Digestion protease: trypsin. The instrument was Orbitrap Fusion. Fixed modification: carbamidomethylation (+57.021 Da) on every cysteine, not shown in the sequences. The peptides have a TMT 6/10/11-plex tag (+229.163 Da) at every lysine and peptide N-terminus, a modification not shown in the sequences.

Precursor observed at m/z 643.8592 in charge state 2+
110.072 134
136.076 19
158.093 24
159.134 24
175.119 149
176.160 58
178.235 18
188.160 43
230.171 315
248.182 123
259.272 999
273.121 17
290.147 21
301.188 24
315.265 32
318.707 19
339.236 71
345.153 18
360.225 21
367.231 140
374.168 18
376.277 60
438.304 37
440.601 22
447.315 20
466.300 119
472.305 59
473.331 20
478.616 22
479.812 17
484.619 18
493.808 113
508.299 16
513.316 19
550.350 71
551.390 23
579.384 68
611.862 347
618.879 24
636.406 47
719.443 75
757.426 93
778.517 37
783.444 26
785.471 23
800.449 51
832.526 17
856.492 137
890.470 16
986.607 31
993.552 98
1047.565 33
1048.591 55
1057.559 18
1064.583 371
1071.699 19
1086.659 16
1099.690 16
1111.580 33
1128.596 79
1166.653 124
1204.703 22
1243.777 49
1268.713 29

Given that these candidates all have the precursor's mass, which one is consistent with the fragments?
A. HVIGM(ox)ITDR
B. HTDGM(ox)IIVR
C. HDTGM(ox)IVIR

Candidate A: HVIGM(ox)ITDR. The matched b and y ions number 8 for A, 2 for B and 2 for C.

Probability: 99%
Peak annotations:
| m/z | ion |
|---|---|
| 175.119 | y1 |
| 290.147 | y2 |
| 367.231 | b1 |
| 466.300 | b2 |
| 579.384 | b3 |
| 636.406 | b4 |
| 318.707 | b4^2 |
| 783.444 | b5 |
| 158.093 | y1-NH3 |
| 273.121 | y2-NH3 |
| 374.168 | y3-NH3 |
| 757.426 | y7-CH4SO |
| 856.492 | y8-CH4SO |
| 719.443 | b5-CH4SO |
| 832.526 | b6-CH4SO |
| 339.236 | a1 |
| 438.304 | a2 |
| 551.390 | a3 |
| 611.862 | parent-CH4SO^2 |
| 110.072 | immonium H |
| 230.171 | tag ion |